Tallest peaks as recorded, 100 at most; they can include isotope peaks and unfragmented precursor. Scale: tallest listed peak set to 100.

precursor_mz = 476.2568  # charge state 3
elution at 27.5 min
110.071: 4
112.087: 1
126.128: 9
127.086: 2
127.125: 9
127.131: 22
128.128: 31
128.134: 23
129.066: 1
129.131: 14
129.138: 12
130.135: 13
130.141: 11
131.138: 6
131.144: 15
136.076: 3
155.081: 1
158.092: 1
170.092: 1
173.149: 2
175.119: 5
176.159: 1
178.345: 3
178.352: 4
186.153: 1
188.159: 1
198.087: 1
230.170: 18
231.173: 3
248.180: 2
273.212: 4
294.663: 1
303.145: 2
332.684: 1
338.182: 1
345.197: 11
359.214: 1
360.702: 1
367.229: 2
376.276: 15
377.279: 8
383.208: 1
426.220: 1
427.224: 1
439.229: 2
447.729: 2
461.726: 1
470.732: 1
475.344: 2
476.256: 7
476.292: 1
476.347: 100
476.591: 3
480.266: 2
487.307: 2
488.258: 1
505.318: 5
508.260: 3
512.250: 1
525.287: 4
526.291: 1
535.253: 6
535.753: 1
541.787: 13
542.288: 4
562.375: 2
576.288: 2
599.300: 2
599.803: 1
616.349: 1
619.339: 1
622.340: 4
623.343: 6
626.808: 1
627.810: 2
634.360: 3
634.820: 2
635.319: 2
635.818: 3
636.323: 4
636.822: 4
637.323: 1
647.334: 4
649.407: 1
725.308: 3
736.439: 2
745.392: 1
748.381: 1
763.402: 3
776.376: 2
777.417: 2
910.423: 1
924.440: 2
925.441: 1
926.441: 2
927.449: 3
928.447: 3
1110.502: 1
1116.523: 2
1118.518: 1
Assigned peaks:
| m/z | ion |
|---|---|
| 112.09 | imm. R-17 |
| 126.13 | reporter |
| 127.13 | reporter |
| 127.13 | reporter |
| 128.13 | reporter |
| 128.13 | reporter |
| 129.13 | reporter |
| 129.14 | reporter |
| 130.14 | reporter |
| 130.14 | reporter |
| 131.14 | reporter |
| 131.14 | reporter |
| 136.08 | imm. Y |
| 230.17 | tag ion |
| 231.17 | tag ion iso1 |
| 332.68 | b3^2 |
| 345.20 | b1 |
| 376.28 | y1 |
| 377.28 | y1 iso1 |
| 461.73 | b5^2 |
| 476.26 | parent^3 |
| 476.59 | parent^3 iso1 |
| 480.27 | a2 |
| 487.31 | y2-18 |
| 505.32 | y2 |
| 508.26 | b2 |
| 541.79 | y6^2 |
| 542.29 | y6^2 iso1 |
| 616.35 | y3-18 |
| 634.36 | y3 |
| 647.33 | b3-17 |
| 745.39 | y4-18 |
| 763.40 | y4 |
| 776.38 | b4-17 |
Putative peptide: [TMT6plex]-DYREEEK[TMT6plex], 99%
Elemental formula: C56[13C]8H101N13[15N]2O21 | Precursor mass error: -1.4 ppm | Bonds covered: 6 of 6 | Species: Homo sapiens | Precursor neutral mass: 1425.749 Da | Order not shown by the fragments: none

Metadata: Species in the dataset: Homo sapiens and Mus musculus. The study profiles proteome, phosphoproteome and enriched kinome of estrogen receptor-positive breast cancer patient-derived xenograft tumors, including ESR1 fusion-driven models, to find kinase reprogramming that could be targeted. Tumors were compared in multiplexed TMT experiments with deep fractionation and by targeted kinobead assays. Sample details: material: patient-derived xenograft tumor; clinical group: ER-positive breast cancer; fraction: 05. Cleaved with trypsin. Spectra were acquired by HCD fragmentation; the instrument was LTQ Orbitrap.